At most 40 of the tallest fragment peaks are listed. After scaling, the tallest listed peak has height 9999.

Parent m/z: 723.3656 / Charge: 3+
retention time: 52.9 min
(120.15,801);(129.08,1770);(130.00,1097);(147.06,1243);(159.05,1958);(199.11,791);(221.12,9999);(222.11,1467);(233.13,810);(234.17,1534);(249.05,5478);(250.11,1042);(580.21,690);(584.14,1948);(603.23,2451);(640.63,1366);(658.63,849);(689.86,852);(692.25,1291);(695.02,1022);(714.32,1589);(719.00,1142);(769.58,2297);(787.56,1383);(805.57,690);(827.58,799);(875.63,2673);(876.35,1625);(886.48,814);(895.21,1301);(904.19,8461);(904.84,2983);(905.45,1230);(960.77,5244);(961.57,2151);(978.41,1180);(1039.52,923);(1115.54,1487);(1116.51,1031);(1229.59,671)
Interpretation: TFIGPDTHAIHAMGDKIESK
Certainty: fairly high
Modifications: none
Molecular formula: C95H150N26O30S
Calculated mass: 2167.0732 Da
Mass error: +0.8 ppm
Cleavages seen: 10 of 19
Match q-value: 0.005
From protein: Propionyl-CoA carboxylase alpha chain, mitochondrial (pcca.L, A0A1L8HH71)
Protein positions: 158-177
Taxon: Xenopus laevis
Neutral mass: 2167.075 Da
Peak assignments:
(120.15,801) <imm F>;(129.08,1770) <y1-H2O>;(130.00,1097) <n/a>;(147.06,1243) <y1>;(159.05,1958) <n/a>;(199.11,791) <n/a>;(221.12,9999) <a2>;(222.11,1467) <n/a>;(233.13,810) <n/a>;(234.17,1534) <y2>;(249.05,5478) <b2>;(250.11,1042) <n/a>;(580.21,690) <n/a>;(584.14,1948) <y16 3+>;(603.23,2451) <a6 or y17 3+>;(640.63,1366) <y18 3+>;(658.63,849) <n/a>;(689.86,852) <y19 3+>;(692.25,1291) <n/a>;(695.02,1022) <n/a>;(714.32,1589) <b7-H2O>;(719.00,1142) <y13 2+>;(769.58,2297) <y14 2+>;(787.56,1383) <n/a>;(805.57,690) <n/a>;(827.58,799) <n/a>;(875.63,2673) <y16 2+>;(876.35,1625) <n/a>;(886.48,814) <n/a>;(895.21,1301) <n/a>;(904.19,8461) <y17 2+>;(904.84,2983) <n/a>;(905.45,1230) <n/a>;(960.77,5244) <y18 2+>;(961.57,2151) <n/a>;(978.41,1180) <y9>;(1039.52,923) <n/a>;(1115.54,1487) <y10>;(1116.51,1031) <y10 13C>;(1229.59,671) <n/a>

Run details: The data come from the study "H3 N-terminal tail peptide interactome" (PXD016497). The sample comes from Xenopus laevis. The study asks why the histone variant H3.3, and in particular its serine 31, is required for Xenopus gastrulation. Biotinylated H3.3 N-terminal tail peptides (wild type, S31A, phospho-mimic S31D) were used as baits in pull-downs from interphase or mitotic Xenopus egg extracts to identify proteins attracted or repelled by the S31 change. Recorded for this sample: material: egg extract; extract: biotinylated H3.3 N-terminal tail peptide pull-down, streptavidin beads. The protein sample was treated with trypsin for digestion. Fragmentation by HCD; spectra measured on Orbitrap Fusion. Low-resolution MS/MS; allow 0.5 m/z on fragment masses.